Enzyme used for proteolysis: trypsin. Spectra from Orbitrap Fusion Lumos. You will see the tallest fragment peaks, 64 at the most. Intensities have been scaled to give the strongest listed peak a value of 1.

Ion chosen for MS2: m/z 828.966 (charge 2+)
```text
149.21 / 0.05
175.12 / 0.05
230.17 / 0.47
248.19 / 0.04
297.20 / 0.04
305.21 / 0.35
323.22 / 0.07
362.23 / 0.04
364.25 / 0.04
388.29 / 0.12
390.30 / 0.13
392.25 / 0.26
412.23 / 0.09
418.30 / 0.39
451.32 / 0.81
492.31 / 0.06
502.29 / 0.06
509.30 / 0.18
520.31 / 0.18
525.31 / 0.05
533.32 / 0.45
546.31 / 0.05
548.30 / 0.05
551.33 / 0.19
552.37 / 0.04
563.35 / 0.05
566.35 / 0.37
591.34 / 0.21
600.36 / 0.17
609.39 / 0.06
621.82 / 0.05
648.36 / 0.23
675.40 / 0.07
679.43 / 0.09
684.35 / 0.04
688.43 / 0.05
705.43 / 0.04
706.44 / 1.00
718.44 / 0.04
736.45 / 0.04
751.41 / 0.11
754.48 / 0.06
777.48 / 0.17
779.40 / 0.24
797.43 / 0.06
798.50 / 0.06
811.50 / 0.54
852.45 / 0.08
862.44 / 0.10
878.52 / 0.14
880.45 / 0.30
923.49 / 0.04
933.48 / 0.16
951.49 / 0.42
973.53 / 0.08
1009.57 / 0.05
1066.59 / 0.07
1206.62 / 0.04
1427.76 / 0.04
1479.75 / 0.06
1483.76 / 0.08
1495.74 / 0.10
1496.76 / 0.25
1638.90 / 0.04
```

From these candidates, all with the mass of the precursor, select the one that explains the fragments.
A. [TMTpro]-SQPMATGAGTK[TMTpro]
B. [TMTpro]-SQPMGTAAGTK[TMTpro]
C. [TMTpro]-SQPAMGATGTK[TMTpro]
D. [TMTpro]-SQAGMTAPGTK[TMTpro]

Candidate D. b and y ions with a match: 6 for A, 6 for B, 6 for C and 15 for D.

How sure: near certain, 99%
Peak annotations:
| m/z | ion |
|---|---|
| 451.32 | y1 |
| 552.37 | y2 |
| 609.39 | y3 |
| 706.44 | y4 |
| 777.48 | y5 |
| 878.52 | y6 |
| 1009.57 | y7 |
| 1066.59 | y8 |
| 392.25 | b1 |
| 520.31 | b2 |
| 591.34 | b3 |
| 648.36 | b4 |
| 779.40 | b5 |
| 880.45 | b6 |
| 951.49 | b7 |
| 688.43 | y4-H2O |
| 502.29 | b2-H2O |
| 862.44 | b6-H2O |
| 933.48 | b7-H2O |
| 364.25 | a1 |
| 492.31 | a2 |
| 563.35 | a3 |
| 751.41 | a5 |
| 852.45 | a6 |
| 923.49 | a7 |
| 305.21 | whole tag |